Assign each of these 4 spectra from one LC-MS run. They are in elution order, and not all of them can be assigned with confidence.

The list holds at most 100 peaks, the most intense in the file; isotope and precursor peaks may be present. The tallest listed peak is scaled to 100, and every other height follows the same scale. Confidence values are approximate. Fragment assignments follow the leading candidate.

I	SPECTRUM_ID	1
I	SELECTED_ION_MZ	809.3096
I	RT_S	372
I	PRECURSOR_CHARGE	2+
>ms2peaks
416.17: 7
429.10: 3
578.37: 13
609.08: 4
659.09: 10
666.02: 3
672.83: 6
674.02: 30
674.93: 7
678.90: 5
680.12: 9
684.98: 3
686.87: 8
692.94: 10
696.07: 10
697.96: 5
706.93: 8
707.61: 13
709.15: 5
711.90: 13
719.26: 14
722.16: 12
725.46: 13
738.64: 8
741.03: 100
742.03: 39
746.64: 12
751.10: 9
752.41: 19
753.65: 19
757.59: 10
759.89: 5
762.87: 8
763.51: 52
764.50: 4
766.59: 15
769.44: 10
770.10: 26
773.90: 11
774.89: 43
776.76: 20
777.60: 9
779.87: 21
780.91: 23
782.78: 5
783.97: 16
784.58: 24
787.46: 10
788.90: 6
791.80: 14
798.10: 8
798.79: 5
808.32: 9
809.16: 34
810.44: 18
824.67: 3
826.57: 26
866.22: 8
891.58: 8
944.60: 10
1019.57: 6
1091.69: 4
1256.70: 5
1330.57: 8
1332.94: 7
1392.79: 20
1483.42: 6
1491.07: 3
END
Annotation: nothing assigned
Top hit: none found

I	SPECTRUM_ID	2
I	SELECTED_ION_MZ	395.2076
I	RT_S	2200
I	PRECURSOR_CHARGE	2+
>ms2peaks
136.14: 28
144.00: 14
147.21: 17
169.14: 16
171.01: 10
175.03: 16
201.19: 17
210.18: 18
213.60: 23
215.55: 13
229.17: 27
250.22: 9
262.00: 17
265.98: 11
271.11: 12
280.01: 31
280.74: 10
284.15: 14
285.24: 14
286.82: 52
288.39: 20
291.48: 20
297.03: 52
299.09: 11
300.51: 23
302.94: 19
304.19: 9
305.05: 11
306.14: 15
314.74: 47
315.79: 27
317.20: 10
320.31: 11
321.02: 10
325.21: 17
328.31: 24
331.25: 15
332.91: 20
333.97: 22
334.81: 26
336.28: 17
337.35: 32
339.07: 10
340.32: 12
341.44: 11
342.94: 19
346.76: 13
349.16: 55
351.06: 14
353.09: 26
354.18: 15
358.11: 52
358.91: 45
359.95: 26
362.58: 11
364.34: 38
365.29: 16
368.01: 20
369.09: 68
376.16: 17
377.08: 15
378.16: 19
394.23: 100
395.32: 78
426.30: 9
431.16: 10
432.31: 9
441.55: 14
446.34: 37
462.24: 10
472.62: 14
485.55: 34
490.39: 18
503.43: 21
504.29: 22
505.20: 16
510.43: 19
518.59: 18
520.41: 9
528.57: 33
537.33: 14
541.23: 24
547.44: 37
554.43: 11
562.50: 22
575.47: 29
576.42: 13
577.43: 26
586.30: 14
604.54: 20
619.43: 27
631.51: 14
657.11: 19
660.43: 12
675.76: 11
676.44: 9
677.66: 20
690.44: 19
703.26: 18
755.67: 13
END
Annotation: nothing assigned
Top hit: not identified

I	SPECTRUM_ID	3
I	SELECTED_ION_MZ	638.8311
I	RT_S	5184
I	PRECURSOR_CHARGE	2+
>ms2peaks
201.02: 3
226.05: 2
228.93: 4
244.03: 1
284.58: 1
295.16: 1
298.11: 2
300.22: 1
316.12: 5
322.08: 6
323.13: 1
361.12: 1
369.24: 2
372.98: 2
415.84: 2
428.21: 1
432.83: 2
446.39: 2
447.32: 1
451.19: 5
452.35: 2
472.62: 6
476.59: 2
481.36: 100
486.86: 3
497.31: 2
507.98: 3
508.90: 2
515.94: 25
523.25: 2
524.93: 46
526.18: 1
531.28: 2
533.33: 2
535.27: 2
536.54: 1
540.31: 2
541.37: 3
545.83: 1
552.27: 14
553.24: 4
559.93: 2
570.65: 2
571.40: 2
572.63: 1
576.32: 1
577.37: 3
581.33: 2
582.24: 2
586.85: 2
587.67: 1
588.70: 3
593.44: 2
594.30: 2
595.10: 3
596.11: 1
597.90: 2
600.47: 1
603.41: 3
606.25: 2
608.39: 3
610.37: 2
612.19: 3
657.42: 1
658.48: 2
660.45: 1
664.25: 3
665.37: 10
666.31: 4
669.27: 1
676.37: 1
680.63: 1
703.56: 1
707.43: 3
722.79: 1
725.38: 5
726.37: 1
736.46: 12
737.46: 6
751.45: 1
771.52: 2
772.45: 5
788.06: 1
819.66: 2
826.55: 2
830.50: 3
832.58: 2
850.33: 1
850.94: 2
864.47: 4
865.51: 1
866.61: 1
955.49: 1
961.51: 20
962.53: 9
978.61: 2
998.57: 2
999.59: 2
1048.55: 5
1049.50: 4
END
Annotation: nothing assigned
Top hit: none found

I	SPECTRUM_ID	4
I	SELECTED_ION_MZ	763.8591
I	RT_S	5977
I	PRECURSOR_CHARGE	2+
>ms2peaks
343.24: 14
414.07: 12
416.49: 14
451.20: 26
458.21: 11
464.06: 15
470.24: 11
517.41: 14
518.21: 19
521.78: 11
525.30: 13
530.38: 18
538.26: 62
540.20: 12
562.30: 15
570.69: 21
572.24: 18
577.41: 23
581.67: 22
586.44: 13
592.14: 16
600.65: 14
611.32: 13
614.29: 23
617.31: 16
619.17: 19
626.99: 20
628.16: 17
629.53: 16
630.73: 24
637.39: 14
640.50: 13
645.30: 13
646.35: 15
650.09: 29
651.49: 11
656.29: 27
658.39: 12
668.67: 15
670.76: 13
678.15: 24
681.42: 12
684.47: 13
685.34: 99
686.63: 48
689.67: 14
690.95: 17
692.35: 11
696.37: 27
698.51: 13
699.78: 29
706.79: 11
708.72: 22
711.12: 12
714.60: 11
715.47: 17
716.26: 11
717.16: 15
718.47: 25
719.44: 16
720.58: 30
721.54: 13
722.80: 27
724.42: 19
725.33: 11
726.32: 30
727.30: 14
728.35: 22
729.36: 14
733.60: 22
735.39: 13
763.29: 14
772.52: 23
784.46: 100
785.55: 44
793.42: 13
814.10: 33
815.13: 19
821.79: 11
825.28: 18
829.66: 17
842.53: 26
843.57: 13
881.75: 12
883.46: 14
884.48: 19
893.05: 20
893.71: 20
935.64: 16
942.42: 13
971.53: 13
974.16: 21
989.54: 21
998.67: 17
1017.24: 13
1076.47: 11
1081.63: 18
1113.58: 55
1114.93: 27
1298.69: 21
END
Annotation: nothing assigned
Top hit: none found

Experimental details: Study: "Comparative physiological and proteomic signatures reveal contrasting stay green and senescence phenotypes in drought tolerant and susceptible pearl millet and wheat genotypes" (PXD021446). Species in the dataset: Triticum aestivum and [Pennisetum] glaucum subsp. monodii. The peptides come from proteins digested with trypsin. Instrument: LTQ Orbitrap Elite, CID. Fragment m/z values are accurate only to about 0.5.